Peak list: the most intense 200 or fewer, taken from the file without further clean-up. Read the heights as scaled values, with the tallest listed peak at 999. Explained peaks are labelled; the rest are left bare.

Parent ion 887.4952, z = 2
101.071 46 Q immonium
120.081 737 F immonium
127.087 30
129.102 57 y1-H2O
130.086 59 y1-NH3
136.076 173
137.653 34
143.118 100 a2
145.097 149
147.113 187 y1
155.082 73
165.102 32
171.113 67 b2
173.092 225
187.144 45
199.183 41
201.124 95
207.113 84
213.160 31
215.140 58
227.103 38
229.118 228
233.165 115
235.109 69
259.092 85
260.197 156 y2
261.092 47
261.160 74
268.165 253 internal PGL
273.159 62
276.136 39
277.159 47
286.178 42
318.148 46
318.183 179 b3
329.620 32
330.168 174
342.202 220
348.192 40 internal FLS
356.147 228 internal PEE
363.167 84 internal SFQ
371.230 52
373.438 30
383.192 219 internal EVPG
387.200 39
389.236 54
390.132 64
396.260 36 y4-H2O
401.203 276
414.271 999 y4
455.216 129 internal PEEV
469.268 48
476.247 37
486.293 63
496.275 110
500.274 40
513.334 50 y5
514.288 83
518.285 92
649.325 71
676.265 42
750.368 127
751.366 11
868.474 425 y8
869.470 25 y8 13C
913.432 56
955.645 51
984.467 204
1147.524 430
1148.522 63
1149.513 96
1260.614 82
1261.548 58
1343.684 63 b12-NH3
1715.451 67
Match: GIFLSFQIPEEVPGLK 0.90
Mods: none
Calculated mass: 1772.9713 Da
Intensity explained: 47%
Stretches of unproven order: G1-I2, L4-I8, P9-E11, P13-G14
Likely interfering peptide: ATIDLIYAYTMEELK (2+), giving b2 173.092, b3 286.178, b4 401.203, b5 514.288, y4 518.285, y5 649.325, y6 750.368, y7 913.432, y8 984.467, y10 1260.614

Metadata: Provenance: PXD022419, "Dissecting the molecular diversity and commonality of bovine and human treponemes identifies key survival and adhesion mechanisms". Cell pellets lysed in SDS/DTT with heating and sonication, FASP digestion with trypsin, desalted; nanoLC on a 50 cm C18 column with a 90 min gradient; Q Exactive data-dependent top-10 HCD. Experimental condition: organism: Treponema pedis; material: cell pellet. Proteins were digested with trypsin. Measured on Q Exactive.